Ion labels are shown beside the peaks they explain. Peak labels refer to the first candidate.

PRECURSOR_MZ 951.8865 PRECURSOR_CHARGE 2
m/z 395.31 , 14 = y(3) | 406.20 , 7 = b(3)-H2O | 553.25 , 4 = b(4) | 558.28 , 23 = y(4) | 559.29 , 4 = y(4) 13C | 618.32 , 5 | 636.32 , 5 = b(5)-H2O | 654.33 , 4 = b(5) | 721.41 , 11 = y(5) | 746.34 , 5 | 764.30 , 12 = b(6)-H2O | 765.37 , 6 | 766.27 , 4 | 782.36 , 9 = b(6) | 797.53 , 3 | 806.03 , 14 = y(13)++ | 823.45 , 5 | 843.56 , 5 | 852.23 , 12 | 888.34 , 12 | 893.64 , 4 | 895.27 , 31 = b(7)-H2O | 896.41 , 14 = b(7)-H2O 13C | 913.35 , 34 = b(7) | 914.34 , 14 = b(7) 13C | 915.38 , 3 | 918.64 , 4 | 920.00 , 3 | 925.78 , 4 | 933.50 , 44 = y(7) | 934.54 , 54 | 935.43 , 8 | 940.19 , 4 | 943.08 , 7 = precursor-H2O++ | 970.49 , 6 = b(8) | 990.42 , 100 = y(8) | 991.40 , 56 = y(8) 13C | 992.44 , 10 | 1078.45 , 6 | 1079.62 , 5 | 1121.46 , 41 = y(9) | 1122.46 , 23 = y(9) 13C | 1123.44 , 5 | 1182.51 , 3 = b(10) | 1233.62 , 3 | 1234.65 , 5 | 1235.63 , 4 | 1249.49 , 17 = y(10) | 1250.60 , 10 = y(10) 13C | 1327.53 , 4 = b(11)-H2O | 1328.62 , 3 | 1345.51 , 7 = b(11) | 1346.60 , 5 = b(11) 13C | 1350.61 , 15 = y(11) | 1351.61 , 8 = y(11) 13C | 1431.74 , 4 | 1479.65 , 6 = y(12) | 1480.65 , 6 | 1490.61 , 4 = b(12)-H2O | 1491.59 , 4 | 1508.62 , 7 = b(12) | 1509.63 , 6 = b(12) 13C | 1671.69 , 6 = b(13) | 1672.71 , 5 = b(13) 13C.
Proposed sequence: EYMETQMGPDYYYGR
How sure: 99%
Could also be: none
Molecular formula: C84H115N19O28S2
Calculated monoisotopic mass: 1901.7600 Da
Mass error: -0.8 ppm
Matched intensity: 75%
Order not fixed by the main ion series: E1-Y2, P9-D10, G14-R15

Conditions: The sample comes from Magallana gigas. Experimental condition: material: gill mitochondria; extract: phosphoprotein-enriched mitochondrial proteins. The digestion used trypsin. Fragment masses are of low resolution, good to about 0.5 m/z.